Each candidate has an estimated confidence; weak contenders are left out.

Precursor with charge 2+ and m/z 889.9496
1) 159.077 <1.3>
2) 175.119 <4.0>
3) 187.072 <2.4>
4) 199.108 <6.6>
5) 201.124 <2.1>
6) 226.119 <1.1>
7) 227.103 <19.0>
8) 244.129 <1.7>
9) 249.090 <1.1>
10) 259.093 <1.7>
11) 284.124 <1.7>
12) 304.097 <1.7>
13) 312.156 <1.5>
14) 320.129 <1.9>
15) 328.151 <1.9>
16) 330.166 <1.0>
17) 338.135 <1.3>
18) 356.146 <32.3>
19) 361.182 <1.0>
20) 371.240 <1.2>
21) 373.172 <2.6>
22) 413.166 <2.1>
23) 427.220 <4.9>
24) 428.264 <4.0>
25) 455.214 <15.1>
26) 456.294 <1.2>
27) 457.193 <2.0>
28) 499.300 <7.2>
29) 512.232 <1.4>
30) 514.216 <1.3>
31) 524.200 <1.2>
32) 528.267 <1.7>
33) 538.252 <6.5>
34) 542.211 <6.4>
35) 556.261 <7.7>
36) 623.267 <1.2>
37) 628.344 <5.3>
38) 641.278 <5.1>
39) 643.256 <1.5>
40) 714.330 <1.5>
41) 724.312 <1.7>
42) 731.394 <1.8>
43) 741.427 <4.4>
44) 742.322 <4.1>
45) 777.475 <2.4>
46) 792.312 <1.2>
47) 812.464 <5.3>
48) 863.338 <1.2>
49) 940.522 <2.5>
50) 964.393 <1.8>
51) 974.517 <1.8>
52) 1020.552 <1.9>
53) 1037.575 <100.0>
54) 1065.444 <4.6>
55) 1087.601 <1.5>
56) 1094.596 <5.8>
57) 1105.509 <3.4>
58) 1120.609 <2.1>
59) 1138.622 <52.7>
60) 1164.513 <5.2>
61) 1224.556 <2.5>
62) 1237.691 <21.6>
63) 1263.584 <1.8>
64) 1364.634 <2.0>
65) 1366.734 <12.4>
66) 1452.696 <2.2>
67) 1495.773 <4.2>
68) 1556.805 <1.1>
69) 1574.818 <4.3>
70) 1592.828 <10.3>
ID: GEPEEVTPQALEAGPVR, 99%
Formula: C76H123N21O28
Matched intensity: 85%
Taxon: Streptomyces rimosus
Neutral mass: 1777.885 Da
Residues whose order the peaks leave open: G1-E2, P15-V16
Annotated peaks: 159.077 is a_2, 175.119 is y_1, 187.072 is b_2, 199.108 is int. TP, 201.124 is int. VT, 226.119 is int. PQ, 227.103 is int. EP, 259.093 is int. EE, 284.124 is b_3, 312.156 is int. EVT-H2O, 330.166 is int. EVT, 338.135 is int. EPE-H2O, 356.146 is int. EPE, 371.240 is y_3, 413.166 is b_4, 427.220 is int. EVTP, 428.264 is y_4, 455.214 is int. PEEV, 499.300 is y_5, 514.216 is a_5, 524.200 is b_5-H2O, 542.211 is b_5, 556.261 is int. PEEVT, 623.267 is b_6-H2O, 628.344 is y_6, 641.278 is b_6, 714.330 is a_7, 724.312 is b_7-H2O, 741.427 is y_7, 742.322 is b_7, 812.464 is y_8, 940.522 is y_9, 1020.552 is y_10-NH3, 1037.575 is y_10, 1120.609 is y_11-H2O, 1138.622 is y_11, 1237.691 is y_12, 1263.584 is b_12-NH3, 1366.734 is y_13, 1495.773 is y_14, 1574.818 is y_15-H2O, 1592.828 is y_15

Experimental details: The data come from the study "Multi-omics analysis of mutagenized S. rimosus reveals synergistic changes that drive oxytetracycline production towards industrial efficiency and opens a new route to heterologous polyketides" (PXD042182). Derived from Streptomyces rimosus subsp. rimosus. Digestion enzyme: trypsin. Instrument: Q Exactive HF. The peak lists were processed by MaxQuant, which moves fragments of known charge to their 1+ m/z.